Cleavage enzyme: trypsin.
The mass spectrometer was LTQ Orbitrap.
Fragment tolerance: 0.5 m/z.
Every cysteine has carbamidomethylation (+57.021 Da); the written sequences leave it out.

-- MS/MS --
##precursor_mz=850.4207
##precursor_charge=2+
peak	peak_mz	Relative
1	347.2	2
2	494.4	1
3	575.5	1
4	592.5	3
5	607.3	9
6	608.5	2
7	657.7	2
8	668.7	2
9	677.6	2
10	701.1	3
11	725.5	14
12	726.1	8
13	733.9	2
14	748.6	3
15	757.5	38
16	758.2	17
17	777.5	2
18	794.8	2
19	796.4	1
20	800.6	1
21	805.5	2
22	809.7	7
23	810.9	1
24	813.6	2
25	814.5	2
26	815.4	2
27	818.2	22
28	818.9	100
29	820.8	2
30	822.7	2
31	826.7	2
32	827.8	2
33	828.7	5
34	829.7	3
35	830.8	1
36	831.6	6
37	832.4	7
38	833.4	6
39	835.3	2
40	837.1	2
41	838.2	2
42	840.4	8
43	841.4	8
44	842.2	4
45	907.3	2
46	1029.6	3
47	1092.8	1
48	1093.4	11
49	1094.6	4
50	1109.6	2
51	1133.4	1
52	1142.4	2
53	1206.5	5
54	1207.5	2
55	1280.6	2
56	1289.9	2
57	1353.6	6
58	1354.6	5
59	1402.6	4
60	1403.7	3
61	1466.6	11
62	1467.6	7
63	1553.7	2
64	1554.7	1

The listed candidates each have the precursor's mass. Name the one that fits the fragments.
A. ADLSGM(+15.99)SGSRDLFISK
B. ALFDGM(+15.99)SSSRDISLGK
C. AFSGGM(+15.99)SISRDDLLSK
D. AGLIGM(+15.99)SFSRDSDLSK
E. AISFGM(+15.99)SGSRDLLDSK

Best fit: A
Count the b and y ions that match: 17 for A, 6 for B, 11 for C, 10 for D and 7 for E.

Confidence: 99%
Assignments: [(757.5, "y14²⁺"), (1093.4, "b11"), (1466.6, "b14"), (607.3, "y5"), (841.4, "precursor-H2O²⁺"), (1467.6, "b14 isotope"), (1353.6, "b13"), (1354.6, "b13 isotope"), (1206.5, "b12"), (1094.6, "b11 isotope"), (608.5, "y5 isotope"), (1109.6, "y10"), (1553.7, "b15"), (347.2, "y3"), (1207.5, "b12 isotope"), (1554.7, "b15 isotope")]